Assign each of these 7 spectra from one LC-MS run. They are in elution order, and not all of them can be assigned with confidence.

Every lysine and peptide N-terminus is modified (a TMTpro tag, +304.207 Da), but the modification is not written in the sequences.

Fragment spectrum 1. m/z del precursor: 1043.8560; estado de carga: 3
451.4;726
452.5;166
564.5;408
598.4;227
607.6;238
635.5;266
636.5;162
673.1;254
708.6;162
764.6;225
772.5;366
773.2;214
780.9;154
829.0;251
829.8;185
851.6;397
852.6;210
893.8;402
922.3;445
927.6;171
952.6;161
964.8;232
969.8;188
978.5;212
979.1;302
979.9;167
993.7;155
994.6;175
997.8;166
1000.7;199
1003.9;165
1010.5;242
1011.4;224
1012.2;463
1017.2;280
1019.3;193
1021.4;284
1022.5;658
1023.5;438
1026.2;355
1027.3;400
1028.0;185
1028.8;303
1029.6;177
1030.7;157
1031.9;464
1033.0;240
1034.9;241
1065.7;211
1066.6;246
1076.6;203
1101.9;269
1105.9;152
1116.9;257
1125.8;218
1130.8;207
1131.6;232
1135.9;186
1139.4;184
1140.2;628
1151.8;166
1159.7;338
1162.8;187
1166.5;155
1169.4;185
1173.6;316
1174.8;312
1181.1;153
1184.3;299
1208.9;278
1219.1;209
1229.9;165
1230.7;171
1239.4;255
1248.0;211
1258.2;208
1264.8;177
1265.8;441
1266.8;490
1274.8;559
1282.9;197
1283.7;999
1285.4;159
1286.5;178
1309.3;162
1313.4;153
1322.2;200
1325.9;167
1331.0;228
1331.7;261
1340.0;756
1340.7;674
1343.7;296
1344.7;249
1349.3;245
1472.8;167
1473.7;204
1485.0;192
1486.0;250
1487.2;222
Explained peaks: 451.4 -> y1+; 598.4 -> y2+; 927.6 -> y5+; 1173.6 -> y7+; 1343.7 -> y9+; 1472.8 -> y10+; 1027.3 -> y15++; 1076.6 -> b8+; 607.6 -> b9++; 708.6 -> b11++; 772.5 -> b12++; 829.0 -> b13++; 893.8 -> b14++; 922.3 -> b15++; 978.5 -> b16++; 1208.9 -> b20++; 1340.0 -> b22++; 452.5 -> y1+ isotope
Best hit: TVLSANADHMAQIEGLMDDVDFK isolated at M+1 (uncertain) / TVLSANADHMAQ[Deamidated]IEGLMDDVDFK (outside chance) / TVLSAN[Deamidated]ADHMAQIEGLMDDVDFK (outside chance)
Precursor neutral mass: 3128.546 Da (M+1 peak)

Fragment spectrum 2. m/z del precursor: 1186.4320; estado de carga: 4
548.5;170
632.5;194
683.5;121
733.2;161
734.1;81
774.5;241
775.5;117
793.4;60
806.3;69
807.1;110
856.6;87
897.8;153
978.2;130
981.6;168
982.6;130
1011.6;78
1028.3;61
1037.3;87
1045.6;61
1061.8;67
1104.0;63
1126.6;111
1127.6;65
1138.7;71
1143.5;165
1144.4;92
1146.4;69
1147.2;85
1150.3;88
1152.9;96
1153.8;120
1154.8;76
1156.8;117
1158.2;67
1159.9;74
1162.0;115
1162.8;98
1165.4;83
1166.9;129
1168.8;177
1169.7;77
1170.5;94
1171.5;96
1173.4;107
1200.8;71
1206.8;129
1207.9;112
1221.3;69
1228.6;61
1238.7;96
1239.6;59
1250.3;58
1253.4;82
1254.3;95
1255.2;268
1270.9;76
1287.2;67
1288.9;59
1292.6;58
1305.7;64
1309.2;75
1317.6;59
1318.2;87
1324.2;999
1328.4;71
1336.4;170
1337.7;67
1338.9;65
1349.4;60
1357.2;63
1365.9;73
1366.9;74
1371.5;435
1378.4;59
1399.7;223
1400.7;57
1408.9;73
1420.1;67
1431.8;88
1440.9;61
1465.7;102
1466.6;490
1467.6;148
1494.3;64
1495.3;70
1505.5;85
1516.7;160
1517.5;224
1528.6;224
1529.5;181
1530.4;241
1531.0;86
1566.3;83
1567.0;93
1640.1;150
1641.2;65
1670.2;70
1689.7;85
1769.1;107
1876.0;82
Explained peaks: 548.5 -> y2+; 774.5 -> y4+; 1206.8 -> y5+; 1305.7 -> y6+; 1516.7 -> y18++; 1566.3 -> y19++; 1126.6 -> y21+++; 632.5 -> b3+; 981.6 -> b6+; 683.5 -> b10++; 733.2 -> b11++; 1440.9 -> b21++; 1505.5 -> b22++; 1288.9 -> y6-NH3+; 775.5 -> y4+ isotope; 982.6 -> b6+ isotope; 1207.9 -> y5+ isotope
Best hit: TLLPHDPTADVFVTPAEEKPIEIQWVKPEPK isolated at M+1 (uncertain) / TLLPHDPTADVFVTPAEEKPIEIQ[Deamidated]WVKPEPK (outside chance)
The extra dalton could be deamidation or an isotope peak.
Precursor neutral mass: 4741.699 Da (M+1 peak)

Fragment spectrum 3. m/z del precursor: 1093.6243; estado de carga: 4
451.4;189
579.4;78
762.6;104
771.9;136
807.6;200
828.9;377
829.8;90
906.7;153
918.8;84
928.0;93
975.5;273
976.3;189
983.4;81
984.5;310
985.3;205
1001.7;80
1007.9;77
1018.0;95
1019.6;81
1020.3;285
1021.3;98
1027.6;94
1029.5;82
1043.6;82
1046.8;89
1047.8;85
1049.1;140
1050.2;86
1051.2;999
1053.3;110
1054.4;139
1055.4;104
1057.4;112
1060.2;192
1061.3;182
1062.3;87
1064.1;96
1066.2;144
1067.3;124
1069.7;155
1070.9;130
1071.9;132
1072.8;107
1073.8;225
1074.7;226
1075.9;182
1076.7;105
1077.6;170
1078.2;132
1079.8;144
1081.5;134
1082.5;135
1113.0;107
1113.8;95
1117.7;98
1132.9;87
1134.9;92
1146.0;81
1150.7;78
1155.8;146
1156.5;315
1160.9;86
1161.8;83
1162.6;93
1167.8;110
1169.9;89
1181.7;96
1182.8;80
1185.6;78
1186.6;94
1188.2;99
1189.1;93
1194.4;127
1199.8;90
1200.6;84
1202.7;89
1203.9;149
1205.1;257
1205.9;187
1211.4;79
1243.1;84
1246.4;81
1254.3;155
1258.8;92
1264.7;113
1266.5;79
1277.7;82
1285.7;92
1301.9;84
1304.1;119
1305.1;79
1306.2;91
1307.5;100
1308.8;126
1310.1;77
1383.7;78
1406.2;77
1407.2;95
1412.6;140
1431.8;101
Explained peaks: 451.4 -> y1+; 579.4 -> y2+; 807.6 -> y4+; 906.7 -> y5+; 1019.6 -> y6+; 1202.7 -> y21++; 1046.8 -> b4+; 828.9 -> b10++; 984.5 -> b13++; 1020.3 -> b14++; 1412.6 -> b22++
Best hit: KPVLPALTIN[Deamidated]PTIAEGPSPTSEGASEANLVDLQK (favoured) / KPVLPALTINPTIAEGPSPTSEGASEAN[Deamidated]LVDLQK (outside chance) / KPVLPALTINPTIAEGPSPTSEGASEANLVDLQK isolated at M+1 (outside chance)
Precursor neutral mass: 4370.468 Da

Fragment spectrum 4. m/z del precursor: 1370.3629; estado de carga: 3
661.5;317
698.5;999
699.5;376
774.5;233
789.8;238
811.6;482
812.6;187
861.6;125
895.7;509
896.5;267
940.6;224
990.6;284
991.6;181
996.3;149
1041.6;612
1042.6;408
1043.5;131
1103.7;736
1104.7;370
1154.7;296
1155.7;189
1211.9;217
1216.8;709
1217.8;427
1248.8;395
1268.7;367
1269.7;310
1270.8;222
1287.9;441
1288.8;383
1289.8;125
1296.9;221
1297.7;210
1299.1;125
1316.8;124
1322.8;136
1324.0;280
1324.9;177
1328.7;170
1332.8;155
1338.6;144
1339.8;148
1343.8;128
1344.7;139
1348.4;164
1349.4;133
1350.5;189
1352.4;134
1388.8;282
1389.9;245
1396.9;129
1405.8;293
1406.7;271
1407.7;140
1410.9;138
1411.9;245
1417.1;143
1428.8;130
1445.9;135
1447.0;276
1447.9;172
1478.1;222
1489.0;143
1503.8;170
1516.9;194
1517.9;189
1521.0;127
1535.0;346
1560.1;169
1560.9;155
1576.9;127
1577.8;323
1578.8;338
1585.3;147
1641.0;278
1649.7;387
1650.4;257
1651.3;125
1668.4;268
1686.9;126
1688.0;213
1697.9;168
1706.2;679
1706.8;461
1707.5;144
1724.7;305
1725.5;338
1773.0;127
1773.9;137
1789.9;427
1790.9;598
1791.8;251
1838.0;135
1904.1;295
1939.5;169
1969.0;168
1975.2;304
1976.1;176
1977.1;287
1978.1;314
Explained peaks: 698.5 -> y7+; 811.6 -> y8+; 940.6 -> y9+; 1041.6 -> y10+; 1154.7 -> y11+; 1269.7 -> y12+; 1578.8 -> y15+; 1790.9 -> y17+; 996.3 -> y19++; 1268.7 -> y24++; 1332.8 -> y26++; 1668.4 -> y33++; 1724.7 -> y34++; 661.5 -> b3+; 774.5 -> b4+; 861.6 -> b5+; 990.6 -> b6+; 1103.7 -> b7+; 1216.8 -> b8+; 1287.9 -> b9+; 1388.8 -> b10+; 1445.9 -> b11+; 1516.9 -> b12+; 1686.9 -> b14+; 1535.0 -> b27++; 1585.3 -> b28++; 1649.7 -> b29++; 1706.2 -> b30++; 1904.1 -> b34++; 1939.5 -> b35++; 1428.8 -> b11-NH3+; 1641.0 -> b29-H2O++; 1352.4 -> b24++ or y27-H2O++; 1411.9 -> y28++ or b25-H2O++; 1503.8 -> y30++ or y14-H2O+; 699.5 -> y7+ isotope; 812.6 -> y8+ isotope; 991.6 -> b6+ isotope; 1042.6 -> y10+ isotope; 1104.7 -> b7+ isotope; 1155.7 -> y11+ isotope; 1217.8 -> b8+ isotope; 1288.8 -> b9+ isotope; 1389.9 -> b10+ isotope; 1517.9 -> b12+ isotope; 1791.8 -> y17+ isotope
Best hit: LQDISELLATGAGLSESEAEPDGDHN[Deamidated]ITELPQAVAGR (favoured)
Precursor neutral mass: 4108.067 Da

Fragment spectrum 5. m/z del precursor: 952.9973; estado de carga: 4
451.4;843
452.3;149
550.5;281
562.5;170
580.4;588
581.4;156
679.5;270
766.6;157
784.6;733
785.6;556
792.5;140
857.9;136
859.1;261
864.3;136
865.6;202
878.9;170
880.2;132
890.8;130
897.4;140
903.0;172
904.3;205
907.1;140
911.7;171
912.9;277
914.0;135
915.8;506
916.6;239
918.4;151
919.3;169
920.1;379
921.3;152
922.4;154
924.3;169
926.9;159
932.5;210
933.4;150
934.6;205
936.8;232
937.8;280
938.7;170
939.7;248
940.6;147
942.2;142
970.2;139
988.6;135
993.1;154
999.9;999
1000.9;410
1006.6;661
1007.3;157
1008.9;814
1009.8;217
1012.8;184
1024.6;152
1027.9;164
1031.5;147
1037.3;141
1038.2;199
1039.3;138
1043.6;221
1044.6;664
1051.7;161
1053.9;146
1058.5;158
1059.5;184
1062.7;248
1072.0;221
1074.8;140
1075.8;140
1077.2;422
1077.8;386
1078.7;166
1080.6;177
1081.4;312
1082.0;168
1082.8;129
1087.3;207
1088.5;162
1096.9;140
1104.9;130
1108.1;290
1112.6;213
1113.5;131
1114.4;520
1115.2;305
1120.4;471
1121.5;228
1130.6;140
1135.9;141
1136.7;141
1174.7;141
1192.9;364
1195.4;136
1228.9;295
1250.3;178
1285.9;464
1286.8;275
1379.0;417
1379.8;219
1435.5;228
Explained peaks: 451.4 -> y1+; 580.4 -> y2+; 679.5 -> y3+; 792.5 -> y4+; 939.7 -> y5+; 784.6 -> b12++; 890.8 -> b14++; 919.3 -> b15++; 1062.7 -> b18++; 1192.9 -> b20++; 1250.3 -> b21++; 1285.9 -> b22++; 1379.0 -> b23++; 1435.5 -> b24++; 452.3 -> y1+ isotope; 581.4 -> y2+ isotope; 940.6 -> y5+ isotope
Best hit: VPVSEGLEHSDLPDGTGEFLDAWLM[Oxidation]LVEK isolated at M+1 (secure)
Molecular formula: C159[13C]14H269N35[15N]4O54S | Cleavages seen: 13 of 28 | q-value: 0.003 | Precursor neutral mass: 3807.960 Da (M+1 peak) | Residues the ladder does not order: V1-L12, P13-D14, T16-E18, F19-L20

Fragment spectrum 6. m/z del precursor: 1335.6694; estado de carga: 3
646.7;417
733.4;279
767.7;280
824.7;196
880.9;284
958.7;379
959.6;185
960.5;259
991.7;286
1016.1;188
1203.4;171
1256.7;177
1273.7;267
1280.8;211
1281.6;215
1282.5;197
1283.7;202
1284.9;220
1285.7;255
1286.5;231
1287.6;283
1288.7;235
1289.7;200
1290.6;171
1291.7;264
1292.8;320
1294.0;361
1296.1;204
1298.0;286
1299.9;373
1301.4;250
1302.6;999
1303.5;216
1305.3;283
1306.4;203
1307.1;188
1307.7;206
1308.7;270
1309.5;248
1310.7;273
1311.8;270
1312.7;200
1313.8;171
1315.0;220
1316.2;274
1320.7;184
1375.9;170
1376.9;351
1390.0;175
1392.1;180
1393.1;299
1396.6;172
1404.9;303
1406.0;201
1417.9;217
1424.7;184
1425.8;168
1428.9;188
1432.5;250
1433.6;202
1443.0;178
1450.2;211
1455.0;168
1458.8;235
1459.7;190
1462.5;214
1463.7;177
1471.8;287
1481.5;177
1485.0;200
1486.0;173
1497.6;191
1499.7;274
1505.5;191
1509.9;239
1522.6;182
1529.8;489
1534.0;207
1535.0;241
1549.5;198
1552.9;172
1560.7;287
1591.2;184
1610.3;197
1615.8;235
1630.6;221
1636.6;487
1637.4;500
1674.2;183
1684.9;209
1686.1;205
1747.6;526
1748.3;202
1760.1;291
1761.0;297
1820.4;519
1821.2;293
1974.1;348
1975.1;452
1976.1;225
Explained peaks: 733.4 -> y6+; 960.5 -> y8+; 1203.4 -> y11+; 958.7 -> y17++; 1016.1 -> y18++; 991.7 -> b6+; 646.7 -> b9++; 1404.9 -> b10+; 1534.0 -> b11+; 1760.1 -> b13+; 1974.1 -> b15+; 1458.8 -> b23++; 1636.6 -> b27++; 1273.7 -> b9-H2O+; 1291.7 -> b9+ or y23-H2O++; 1406.0 -> b10+ isotope; 1535.0 -> b11+ isotope; 1761.0 -> b13+ isotope; 1975.1 -> b15+ isotope
Best hit: TLPYLVSNVIELLDVDPNDQEEDGANIDLDSQR isolated at M+1 (uncertain)
Precursor neutral mass: 4003.986 Da (M+1 peak)

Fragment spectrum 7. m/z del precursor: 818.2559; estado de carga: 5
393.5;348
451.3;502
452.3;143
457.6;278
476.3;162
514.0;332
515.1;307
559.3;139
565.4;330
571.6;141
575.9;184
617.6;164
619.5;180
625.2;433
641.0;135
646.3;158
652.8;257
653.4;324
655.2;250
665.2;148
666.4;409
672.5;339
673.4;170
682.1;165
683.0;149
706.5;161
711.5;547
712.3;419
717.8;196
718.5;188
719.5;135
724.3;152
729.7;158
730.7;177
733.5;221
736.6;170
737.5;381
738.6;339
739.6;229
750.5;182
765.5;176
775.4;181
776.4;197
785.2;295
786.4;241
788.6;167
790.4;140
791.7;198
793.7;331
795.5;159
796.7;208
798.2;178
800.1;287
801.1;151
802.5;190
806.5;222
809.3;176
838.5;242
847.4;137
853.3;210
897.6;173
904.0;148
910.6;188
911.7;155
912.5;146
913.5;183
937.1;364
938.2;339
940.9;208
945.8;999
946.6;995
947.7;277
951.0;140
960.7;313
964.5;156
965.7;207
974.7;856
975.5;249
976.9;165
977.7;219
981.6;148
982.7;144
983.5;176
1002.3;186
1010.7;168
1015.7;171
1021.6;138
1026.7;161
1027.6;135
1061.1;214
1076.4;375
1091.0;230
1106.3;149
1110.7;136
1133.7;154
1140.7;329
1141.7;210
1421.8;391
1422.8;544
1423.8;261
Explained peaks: 451.3 -> y1+; 565.4 -> y2+; 666.4 -> y3+; 737.5 -> y4+; 964.5 -> y6+; 945.8 -> y14++; 476.3 -> b2+; 672.5 -> b4+; 913.5 -> b6+; 1026.7 -> b7+; 1140.7 -> b8+; 1421.8 -> b11+; 452.3 -> y1+ isotope; 673.4 -> b4+ isotope; 1141.7 -> b8+ isotope
Best hit: GNPVLQLNPALPGVFGGPYPFGIDPIWNIATNK isolated at M+2 (favoured) / GNPVLQLNPALPGVFGGPYPFGIDPIWN[Deamidated]IATNK isolated at M+1 (outside chance) / GNPVLQLN[Deamidated]PALPGVFGGPYPFGIDPIWNIATNK isolated at M+1 (outside chance)
The extra dalton could be deamidation or an isotope peak.
Precursor neutral mass: 4086.243 Da (M+2 peak)

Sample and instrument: This one is from Homo sapiens. Recorded for this sample: strain: HEK293T; material: cultured cells; extract: AHA-labelled newly synthesized proteins, streptavidin enrichment. The proteins were cleaved with trypsin. Mass spectrometer: Orbitrap Fusion Lumos. Fragmentation method: CID. Fragment m/z values are accurate only to about 0.5.